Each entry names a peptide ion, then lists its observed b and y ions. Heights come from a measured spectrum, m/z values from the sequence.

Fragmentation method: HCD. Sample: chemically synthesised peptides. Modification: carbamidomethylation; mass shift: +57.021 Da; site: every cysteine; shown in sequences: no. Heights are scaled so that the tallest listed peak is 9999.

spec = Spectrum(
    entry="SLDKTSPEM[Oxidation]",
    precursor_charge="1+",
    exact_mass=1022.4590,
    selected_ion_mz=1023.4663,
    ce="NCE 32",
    mz=np.array([166.053,201.123,295.096,316.150,392.149,444.245,479.181,545.293,580.228,632.325,708.323,823.350,858.420]),
    intensity=np.array([700,800,800,1200,9999,2500,4399,4199,700,7900,1300,1100,1300]),
    assignment=["y1","b2","y2","b3","y3","b4","y4","b5","y5","b6","y6","y7","b8"]
)

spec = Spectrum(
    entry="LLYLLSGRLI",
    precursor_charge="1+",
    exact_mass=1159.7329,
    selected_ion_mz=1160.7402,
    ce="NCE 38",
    mz=np.array([227.175,245.186,390.239,401.287,458.309,503.323,545.341,616.407,658.425,771.509,916.561,934.572,1029.646,1047.656]),
    intensity=np.array([8398,400,9999,200,1000,2199,800,400,700,300,1600,1200,400,3701]),
    assignment=["b2","y2","b3","y3","y4","b4","y5","b5","y6","y7","b8","y8","b9","y9"]
)

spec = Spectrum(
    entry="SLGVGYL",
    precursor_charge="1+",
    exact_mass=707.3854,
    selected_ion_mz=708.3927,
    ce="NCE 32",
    mz=np.array([201.123,258.145,295.165,352.187,357.213,414.235,508.277,577.298]),
    intensity=np.array([2800,9999,1800,1200,1100,900,700,700]),
    assignment=["b2","b3","y2","y3","b4","b5","y5","b6"]
)

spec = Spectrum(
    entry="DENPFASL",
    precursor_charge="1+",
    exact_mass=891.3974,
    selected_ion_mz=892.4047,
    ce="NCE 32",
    mz=np.array([132.102,219.134,245.077,290.171,359.120,437.239,456.173,534.292,603.241,648.335,674.278,761.310]),
    intensity=np.array([200,1100,5400,600,9999,600,5800,7001,1300,400,1800,600]),
    assignment=["y1","y2","b2","y3","b3","y4","b4","y5","b5","y6","b6","b7"]
)

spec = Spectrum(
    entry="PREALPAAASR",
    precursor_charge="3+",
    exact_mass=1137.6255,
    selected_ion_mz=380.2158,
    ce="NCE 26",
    mz=np.array([175.119,202.616,227.624,254.161,262.151,284.166,286.661,332.692,333.188,368.211,383.204,403.730,404.225,454.241,475.262,567.325,572.315,735.415,806.452]),
    intensity=np.array([400,200,1000,200,700,600,9398,3000,3000,500,300,200,7001,4399,6098,9999,5297,1000,100]),
    assignment=["y1","y4^2+","b4^2+","b2","y2","b5^2+","y6^2+","b6^2+","y3","b7^2+","b3","b8^2+","y4","b4","y5","b5","y6","b7","b8"]
)

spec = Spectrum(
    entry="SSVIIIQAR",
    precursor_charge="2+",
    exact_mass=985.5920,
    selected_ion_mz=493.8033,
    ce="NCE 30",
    mz=np.array([175.071,175.119,246.156,274.140,300.695,357.237,374.215,387.224,487.299,500.308,600.383,713.467,812.535]),
    intensity=np.array([1000,600,400,2800,100,100,1500,1400,5800,300,9999,7597,1300]),
    assignment=["b2","y1","y2","b3","y5^2+","y6^2+","y3","b4","y4","b5","y5","y6","y7"]
)

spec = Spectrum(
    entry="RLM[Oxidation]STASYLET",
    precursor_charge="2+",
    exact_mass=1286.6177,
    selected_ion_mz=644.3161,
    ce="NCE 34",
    mz=np.array([120.066,249.108,303.157,338.676,362.192,382.192,417.228,463.724,504.260,605.308,676.345,763.377,926.440,1039.524,1168.567]),
    intensity=np.array([2099,800,200,200,200,600,400,100,100,500,1600,5297,9999,2800,400]),
    assignment=["y1","y2","b5^2+","b6^2+","y3","b7^2+","b3","b8^2+","b4","b5","b6","b7","b8","b9","b10"]
)

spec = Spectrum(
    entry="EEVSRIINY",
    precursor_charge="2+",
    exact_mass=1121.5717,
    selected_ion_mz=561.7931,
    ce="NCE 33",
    mz=np.array([182.081,259.092,296.124,358.161,409.208,601.294,678.393,714.378,765.425,827.462,864.494,941.505,993.536]),
    intensity=np.array([6601,3999,4199,200,300,2199,1300,2600,8598,4799,9999,3100,800]),
    assignment=["y1","b2","y2","b3","y3","b5","y5","b6","y6","b7","y7","b8","y8"]
)

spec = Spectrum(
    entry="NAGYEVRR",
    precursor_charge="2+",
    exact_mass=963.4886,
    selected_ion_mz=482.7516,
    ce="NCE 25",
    mz=np.array([175.119,186.087,243.109,331.220,361.701,390.212,406.172,425.730,430.288,535.215,559.331,779.416,790.384]),
    intensity=np.array([9999,6601,2800,800,1100,5297,2300,6000,4599,1999,1500,4099,7797]),
    assignment=["y1","b2","b3","y2","y5^2+","y6^2+","b4","y7^2+","y3","b5","y4","y6","b7"]
)